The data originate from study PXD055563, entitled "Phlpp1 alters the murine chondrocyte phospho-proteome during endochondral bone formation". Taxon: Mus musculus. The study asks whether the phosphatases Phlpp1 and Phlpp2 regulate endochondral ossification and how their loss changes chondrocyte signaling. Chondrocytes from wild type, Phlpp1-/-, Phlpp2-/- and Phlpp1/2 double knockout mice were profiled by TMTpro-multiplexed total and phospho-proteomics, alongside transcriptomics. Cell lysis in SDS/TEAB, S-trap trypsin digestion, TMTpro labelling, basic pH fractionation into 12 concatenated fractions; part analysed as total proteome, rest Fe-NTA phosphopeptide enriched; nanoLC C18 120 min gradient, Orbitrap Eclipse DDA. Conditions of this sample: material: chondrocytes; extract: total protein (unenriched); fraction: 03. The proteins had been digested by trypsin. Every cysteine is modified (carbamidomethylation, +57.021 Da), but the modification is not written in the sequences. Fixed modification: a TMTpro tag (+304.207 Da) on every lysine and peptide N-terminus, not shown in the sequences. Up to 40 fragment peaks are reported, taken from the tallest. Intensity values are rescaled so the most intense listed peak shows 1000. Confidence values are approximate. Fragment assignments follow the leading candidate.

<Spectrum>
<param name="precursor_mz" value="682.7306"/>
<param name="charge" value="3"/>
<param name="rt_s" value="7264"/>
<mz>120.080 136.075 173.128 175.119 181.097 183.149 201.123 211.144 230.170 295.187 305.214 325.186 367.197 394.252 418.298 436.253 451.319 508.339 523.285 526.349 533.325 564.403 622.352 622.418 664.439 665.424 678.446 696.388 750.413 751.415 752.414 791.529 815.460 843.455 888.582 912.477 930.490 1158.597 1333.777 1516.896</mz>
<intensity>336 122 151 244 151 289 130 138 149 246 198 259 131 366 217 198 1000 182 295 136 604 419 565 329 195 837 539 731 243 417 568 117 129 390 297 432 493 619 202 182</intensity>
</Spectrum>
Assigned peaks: 451.319 = y1 +K, 564.403 = y2 +I, 678.446 = y3 +N, 791.529 = y4 +L, 888.582 = y5 +P, 418.298 = b1 +I, 533.325 = b2 +D, 696.388 = b3 +Y, 843.455 = b4 +F, 930.490 = b5 +S, 1158.597 = b7 +LD, 1333.777 = y9-NH3, 912.477 = b5-H2O, 815.460 = a4, 173.128 = int SL-CO, 183.149 = int PL-CO, 201.123 = int SL, 211.144 = int PL, 325.186 = int PLN, 120.080 = immonium F, 136.075 = immonium Y, 305.214 = whole tag
Top candidate: IDYFSLDPLNIK
Match probability: 0.99
Other candidates: nothing close
Monoisotopic mass: 2045.1694 Da
Share of listed intensity explained: 59%
Bond coverage: 10 of 11
Protein's organism: Mus musculus